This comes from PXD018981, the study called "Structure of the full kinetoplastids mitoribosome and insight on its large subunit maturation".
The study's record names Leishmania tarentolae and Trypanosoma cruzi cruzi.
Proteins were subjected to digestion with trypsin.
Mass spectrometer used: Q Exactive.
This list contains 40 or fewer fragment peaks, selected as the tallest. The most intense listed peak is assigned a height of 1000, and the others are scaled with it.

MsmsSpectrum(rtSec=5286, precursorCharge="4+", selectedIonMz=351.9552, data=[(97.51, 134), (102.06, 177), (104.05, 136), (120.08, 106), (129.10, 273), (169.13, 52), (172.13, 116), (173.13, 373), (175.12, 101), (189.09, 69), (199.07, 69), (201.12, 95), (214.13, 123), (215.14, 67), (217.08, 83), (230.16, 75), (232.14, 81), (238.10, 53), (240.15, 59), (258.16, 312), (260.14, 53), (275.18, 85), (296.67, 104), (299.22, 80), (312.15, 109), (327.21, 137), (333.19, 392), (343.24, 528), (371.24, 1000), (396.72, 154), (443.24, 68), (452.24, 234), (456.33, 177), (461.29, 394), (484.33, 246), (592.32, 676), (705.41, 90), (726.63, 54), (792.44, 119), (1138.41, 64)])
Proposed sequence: RTIIESIMKTGR (99%)
PTMs: none
Molecular formula: C59H109N19O18S
Monoisotopic mass: 1403.7919 Da
Error: -0.1 ppm
Explained intensity: 76%
Bonds covered: 9 of 11
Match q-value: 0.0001
Neutral mass: 1403.792 Da
Order not fixed by the main ion series: R1-T2, M8-K9
Fragment ions: 102.06 (immonium E) | 104.05 (immonium M) | 173.13 (int(SI-CO)) | 175.12 (y_1) | 189.09 (int(ES-CO)) | 199.07 (int(ES-H2O)) | 201.12 (int(SI)) | 214.13 (y_2-H2O) | 215.14 (int(TI)) | 217.08 (int(ES)) | 230.16 (a_2) | 232.14 (y_2) | 240.15 (b_2-H2O) | 258.16 (b_2) | 260.14 (int(MK)) | 296.67 (y_5++) | 333.19 (y_3) | 343.24 (a_3) | 371.24 (b_3) | 396.72 (y_7++) | 452.24 (y_8-H2O++) | 456.33 (a_4) | 484.33 (b_4) | 592.32 (y_5) | 705.41 (y_6) | 792.44 (y_7)